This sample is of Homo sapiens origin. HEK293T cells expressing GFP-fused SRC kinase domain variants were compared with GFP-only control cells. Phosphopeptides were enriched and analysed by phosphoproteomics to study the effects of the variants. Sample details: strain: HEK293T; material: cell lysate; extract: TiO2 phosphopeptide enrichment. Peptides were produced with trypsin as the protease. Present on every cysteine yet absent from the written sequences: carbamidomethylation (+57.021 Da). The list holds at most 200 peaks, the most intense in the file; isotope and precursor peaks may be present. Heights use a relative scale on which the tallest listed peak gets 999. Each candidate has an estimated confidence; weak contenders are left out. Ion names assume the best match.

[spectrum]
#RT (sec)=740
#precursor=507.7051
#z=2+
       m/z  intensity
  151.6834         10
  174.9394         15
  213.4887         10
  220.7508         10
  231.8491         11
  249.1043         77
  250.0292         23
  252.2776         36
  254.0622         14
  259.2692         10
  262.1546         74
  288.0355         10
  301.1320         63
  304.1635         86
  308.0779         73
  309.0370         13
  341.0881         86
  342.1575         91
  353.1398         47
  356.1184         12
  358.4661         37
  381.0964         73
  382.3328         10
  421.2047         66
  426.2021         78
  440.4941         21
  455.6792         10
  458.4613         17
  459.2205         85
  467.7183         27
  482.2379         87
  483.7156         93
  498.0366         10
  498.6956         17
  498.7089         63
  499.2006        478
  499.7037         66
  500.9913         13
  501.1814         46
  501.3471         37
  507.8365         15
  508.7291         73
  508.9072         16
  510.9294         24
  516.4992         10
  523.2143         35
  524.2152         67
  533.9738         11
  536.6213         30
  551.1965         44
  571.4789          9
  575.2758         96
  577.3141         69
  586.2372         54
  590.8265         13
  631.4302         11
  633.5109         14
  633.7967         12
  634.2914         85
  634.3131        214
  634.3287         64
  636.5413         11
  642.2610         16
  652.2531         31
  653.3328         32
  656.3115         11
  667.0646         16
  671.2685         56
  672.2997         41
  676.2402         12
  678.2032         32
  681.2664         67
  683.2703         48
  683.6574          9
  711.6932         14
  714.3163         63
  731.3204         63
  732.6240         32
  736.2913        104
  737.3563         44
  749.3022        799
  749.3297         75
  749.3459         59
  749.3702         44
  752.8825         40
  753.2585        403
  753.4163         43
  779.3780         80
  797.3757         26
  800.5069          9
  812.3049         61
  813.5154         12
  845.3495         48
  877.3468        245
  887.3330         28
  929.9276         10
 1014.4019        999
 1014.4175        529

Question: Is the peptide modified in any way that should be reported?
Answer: Modified: yes (phosphorylation on Y2).

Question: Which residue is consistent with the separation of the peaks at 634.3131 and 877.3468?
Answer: That is a gap of 243.0337, so it matches tyrosine (Y) with phosphorylation (residue mass 243.0297).

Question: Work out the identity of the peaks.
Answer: 262.1546 y2 +SR, 634.3131 y6, 877.3468 y7 +Y[+79.9663], 381.0964 b2 +HY[+79.9663], 551.1965 b4 +GL, 753.2585 b6 +SD, 498.6956 p-H2O++, 499.2006 p-NH3++, 1014.4019 p, 499.7037 p-NH3++ M+1

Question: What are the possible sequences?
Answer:
1. HY[+79.9663]GLSDSR [95%]

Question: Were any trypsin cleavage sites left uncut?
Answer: No missed sites.

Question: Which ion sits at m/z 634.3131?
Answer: m/z: 634.3131 | Ion: y6 | Description: the last 6 residues (GLSDSR), charge 1+

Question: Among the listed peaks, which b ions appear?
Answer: b2, b4 and b6.

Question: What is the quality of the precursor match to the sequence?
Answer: Calc. m/z 507.7057, error -1.1 ppm.